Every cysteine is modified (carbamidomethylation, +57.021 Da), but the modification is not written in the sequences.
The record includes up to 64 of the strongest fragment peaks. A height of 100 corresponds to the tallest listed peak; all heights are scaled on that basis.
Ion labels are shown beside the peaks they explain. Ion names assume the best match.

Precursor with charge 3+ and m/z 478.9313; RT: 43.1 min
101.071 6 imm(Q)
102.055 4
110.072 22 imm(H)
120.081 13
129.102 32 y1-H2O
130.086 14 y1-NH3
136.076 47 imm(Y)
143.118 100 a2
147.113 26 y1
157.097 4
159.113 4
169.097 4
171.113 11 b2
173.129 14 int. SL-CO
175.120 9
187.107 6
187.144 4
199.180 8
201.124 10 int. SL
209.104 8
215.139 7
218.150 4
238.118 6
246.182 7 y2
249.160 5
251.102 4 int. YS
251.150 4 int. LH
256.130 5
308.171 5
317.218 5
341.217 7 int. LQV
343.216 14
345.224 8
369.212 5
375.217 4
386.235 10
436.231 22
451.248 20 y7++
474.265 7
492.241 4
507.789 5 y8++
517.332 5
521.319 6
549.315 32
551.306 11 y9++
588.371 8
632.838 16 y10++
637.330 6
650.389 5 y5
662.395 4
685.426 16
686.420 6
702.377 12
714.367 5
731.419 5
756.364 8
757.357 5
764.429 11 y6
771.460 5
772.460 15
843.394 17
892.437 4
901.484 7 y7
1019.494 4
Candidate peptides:
1. GIYSLHNYLQVK | very strong, 99%
Mods: none | Calculated mass: 1433.7667 Da | Observed mass: 1433.772 Da | Order not fixed by the main ion series: G1-I2, Y8-Q10

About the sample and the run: Proteolytic enzyme: trypsin. The mass spectrometer was Q Exactive HF.